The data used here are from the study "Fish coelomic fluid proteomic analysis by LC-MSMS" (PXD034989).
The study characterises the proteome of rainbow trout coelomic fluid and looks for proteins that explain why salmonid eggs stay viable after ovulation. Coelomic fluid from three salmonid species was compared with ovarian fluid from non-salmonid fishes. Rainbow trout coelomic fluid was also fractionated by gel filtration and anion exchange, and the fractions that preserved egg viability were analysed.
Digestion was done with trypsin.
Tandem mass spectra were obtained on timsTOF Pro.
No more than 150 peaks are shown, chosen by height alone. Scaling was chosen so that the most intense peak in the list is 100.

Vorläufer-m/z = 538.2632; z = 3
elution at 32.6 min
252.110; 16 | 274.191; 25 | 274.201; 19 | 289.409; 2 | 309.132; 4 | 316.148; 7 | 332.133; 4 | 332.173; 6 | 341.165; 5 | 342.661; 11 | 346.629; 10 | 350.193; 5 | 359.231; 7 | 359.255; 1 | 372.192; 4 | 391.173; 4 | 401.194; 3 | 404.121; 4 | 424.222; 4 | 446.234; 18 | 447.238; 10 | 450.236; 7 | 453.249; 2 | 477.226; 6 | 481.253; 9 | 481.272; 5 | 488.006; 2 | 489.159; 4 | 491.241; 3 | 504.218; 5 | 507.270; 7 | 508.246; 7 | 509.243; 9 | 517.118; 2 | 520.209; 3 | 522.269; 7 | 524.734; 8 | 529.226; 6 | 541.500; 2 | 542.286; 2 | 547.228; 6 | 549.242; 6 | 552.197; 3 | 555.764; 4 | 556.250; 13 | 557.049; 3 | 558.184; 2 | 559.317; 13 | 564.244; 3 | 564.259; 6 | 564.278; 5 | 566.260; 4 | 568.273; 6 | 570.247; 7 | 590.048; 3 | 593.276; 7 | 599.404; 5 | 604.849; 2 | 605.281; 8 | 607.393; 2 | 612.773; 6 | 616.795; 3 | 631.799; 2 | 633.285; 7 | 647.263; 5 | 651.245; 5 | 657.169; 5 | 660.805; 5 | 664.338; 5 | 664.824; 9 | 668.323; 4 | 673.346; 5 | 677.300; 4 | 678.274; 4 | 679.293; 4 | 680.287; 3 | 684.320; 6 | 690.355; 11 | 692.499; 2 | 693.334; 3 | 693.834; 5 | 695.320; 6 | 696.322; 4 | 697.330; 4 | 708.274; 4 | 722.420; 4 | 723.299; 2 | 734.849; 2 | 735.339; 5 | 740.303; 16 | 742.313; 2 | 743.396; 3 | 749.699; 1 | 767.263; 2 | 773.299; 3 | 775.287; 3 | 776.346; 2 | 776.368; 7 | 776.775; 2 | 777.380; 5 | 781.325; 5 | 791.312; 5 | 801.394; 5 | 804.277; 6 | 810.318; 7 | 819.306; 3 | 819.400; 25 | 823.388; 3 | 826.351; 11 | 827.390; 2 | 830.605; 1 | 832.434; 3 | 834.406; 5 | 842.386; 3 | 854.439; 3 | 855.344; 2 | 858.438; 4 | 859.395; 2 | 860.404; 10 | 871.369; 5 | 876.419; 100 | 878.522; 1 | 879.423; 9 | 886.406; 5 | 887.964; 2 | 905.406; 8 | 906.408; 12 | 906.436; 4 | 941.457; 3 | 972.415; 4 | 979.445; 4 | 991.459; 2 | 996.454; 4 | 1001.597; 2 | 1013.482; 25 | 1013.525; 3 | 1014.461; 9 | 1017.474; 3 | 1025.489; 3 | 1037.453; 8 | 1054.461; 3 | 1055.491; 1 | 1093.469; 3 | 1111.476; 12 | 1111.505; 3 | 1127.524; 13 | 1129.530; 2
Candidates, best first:
* EVGTVNHGEMIGDVR | confident, 99%
Intensity explained: 33%
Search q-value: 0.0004
Neutral mass: 1611.768 Da
Order not fixed by the main ion series: E1-V5, G12-D13, V14-R15
Peak labels:
ion	m/z
y2	274.191
y4	446.234
y5	559.317
y6	690.355
y7	819.400
y8	876.419
y9	1013.482
y10	1127.524
y10 2+	564.259
b10	1054.461
y3-NH3	372.192
y5-NH3	542.286
y7-H2O	801.394
y7-H2O 2+	401.194
y8-NH3	859.395
y9-NH3	996.454
y11-NH3 2+	605.281
y13-NH3 2+	684.320
b8-H2O	776.368
b9-H2O	905.406
NHG internal	309.132
y4 isotope	447.238